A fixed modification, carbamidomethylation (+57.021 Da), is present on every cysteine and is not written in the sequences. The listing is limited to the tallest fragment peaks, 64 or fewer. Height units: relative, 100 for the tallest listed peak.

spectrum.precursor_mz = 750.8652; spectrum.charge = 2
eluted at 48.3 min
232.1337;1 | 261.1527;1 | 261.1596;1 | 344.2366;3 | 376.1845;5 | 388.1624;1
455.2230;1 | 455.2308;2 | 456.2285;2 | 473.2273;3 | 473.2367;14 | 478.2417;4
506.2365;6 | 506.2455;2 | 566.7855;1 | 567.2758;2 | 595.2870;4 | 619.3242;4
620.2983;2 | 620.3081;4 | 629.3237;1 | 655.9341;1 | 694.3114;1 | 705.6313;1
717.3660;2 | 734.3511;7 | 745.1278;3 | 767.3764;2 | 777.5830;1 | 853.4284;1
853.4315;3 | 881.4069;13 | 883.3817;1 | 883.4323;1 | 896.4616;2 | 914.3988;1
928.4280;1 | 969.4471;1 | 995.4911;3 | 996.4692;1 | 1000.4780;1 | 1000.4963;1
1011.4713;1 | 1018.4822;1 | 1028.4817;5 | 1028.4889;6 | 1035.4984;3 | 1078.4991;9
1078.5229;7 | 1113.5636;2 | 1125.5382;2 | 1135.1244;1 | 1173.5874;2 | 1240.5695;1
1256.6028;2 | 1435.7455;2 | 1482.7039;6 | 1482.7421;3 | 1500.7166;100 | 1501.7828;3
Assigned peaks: y3 376.1845 | y4-H2O 455.2230 | y4 473.2367 | b9-NH3 2+ 506.2365 | b11 2+ 620.2983 | y5 620.3081 | y6 734.3511 | b7 767.3764 | a9 1000.4963 | b9-NH3 1011.4713 | b9 1028.4889 | b10 1125.5382 | precursor 1500.7166
Hits:
* THLGMLNNFPNDK (0.90)
Modifications: none
Molecular formula: C65H101N19O20S
Precursor error: -2.2 ppm
Explained intensity: 56%
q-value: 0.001
Neutral mass: 1499.716 Da
Order taken from the database: T1-N7, D12-K13

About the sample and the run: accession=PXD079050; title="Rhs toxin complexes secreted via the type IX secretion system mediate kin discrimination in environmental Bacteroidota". The biological source of the sample is Chryseobacterium nematophagum. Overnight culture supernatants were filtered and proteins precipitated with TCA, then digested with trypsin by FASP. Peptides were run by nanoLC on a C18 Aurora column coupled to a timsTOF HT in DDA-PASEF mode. Recorded for this sample: material: culture supernatant (secreted proteins); time: overnight culture; extract: TCA precipitation. Proteolytic enzyme: trypsin. Instrument used: timsTOF HT.